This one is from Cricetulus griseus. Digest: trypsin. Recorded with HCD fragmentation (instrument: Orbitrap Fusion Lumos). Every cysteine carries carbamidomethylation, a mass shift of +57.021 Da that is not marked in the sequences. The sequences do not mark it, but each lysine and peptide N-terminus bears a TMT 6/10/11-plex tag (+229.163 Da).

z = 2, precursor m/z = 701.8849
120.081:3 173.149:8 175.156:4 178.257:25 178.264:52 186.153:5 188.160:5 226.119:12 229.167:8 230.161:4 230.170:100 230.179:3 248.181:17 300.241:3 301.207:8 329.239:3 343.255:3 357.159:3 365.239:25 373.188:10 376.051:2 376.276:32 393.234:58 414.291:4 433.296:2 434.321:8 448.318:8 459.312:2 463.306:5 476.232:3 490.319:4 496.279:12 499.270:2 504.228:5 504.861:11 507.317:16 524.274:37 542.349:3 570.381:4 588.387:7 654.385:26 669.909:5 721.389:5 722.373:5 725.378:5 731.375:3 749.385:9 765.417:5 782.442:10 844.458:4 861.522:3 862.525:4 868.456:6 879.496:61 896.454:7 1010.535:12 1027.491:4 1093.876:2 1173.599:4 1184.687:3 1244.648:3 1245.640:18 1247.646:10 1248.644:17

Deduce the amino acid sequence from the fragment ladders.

Given a precursor m/z of 701.8849 and a charge of 2+, the neutral mass equals 1401.755 Da.

With water plus a proton (19.018) as the starting point, the y ladder from the C-terminus reads:
y1 376.276: +357.258 = K(+229.16)
y2 507.317: +131.041 = M
y3 654.385: +147.068 = F
y4 782.442: +128.057 = Q
y5 879.496: +97.054 = P
y6 1010.535: +131.039 = M
From the end of the y ladder to the whole peptide (MH+): 392.23 = Y with the terminal +229.16

Beginning at a proton (1.007), read the b ions from the N-terminus:
b1 393.234: +392.227 = Y with the terminal +229.16
b2 524.274: +131.040 = M
b4 749.385: +225.111 = possibly P + Q
b5 896.454: +147.069 = F
b6 1027.491: +131.037 = M
From the last b ion up to MH+ less water: 357.26 = K(+229.16)

Matched to YMPQFMK, 1401.755 Da calc.

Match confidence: 0.99
Explained peaks: 230.170 [intact tag], 879.496 [y5], 393.234 [b1], 524.274 [b2], 376.276 [y1], 654.385 [y3], 365.239 [a1], 507.317 [y2], 1010.535 [y6], 496.279 [a2], 226.119 [int. PQ], 782.442 [y4], 373.188 [int. PQF], 749.385 [b4], 896.454 [b5], 868.456 [a5], 721.389 [a4], 504.228 [int. MPQF], 765.417 [y4-NH3], 1027.491 [b6], 357.159 [int. MPQ], 120.081 [imm F], 731.375 [b4-H2O]